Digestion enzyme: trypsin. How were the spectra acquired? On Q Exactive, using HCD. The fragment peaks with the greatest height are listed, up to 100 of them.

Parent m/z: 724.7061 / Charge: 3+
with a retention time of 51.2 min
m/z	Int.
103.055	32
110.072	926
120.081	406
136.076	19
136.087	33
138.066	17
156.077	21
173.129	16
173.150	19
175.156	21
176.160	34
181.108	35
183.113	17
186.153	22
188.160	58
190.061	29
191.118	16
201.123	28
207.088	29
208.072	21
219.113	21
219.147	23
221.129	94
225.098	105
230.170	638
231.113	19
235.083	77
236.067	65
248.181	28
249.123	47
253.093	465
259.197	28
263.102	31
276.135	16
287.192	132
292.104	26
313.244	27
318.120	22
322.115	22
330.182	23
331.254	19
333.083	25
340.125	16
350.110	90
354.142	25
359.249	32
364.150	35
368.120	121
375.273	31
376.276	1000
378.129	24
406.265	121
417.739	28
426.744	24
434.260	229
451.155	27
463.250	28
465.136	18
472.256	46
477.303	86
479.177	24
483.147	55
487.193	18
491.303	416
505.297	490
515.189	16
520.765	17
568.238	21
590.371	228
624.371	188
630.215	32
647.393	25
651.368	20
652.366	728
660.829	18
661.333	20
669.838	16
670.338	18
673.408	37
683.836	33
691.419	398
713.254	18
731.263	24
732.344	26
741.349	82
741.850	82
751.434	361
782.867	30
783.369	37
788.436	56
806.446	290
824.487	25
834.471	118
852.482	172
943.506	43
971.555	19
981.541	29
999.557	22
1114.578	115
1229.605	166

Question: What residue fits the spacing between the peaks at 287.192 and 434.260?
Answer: The residue mass of phenylalanine (F) is 147.068, which matches the gap of 147.068.

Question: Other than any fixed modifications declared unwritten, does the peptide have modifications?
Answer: Yes. Present: a TMT 6/10/11-plex tag on the N-terminus and a TMT 6/10/11-plex tag on K15.

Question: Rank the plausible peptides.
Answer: (tmt)-GFAFVTFDDHDTVDK(tmt) (99%)

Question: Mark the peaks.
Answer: 110.072: immonium H; 120.081: immonium F; 173.129: internal-VT-CO; 183.113: internal-VT-H2O; 191.118: internal-FA-CO; 201.123: internal-VT; 219.113: internal-FA; 221.129: internal-TF-CO; 225.098: internal-DH-CO; 230.170: intact tag; 231.113: internal-TF-H2O; 249.123: internal-TF; 253.093: internal-DH; 259.197: a1; 263.102: internal-FD; 287.192: b1; 354.142: internal-HDT; 359.249: y1-NH3; 364.150: internal-TFD; 368.120: internal-DDH; 376.276: y1; 378.129: internal-FDD; 406.265: a2; 434.260: b2; 463.250: y6-H2O++; 472.256: y6++; 477.303: a3; 479.177: internal-TFDD; 483.147: internal-DDHD; 491.303: y2; 505.297: b3; 515.189: internal-FDDH; 520.765: y7-H2O++; 590.371: y3; 624.371: a4; 652.366: b4; 673.408: y4-H2O; 683.836: b10++; 691.419: y4; 732.344: b11-H2O++; 741.349: b11++; 741.850: b11++ iso1; 751.434: b5; 782.867: b12-H2O++; 783.369: b12-H2O++ iso1; 788.436: y5-H2O; 806.446: y5; 824.487: a6; 834.471: b6-H2O; 852.482: b6; 943.506: y6; 971.555: a7; 981.541: b7-H2O; 999.557: b7; 1114.578: b8; 1229.605: b9

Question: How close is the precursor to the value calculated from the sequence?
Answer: By calculation the m/z is 724.7053, which means an error of +1.1 ppm.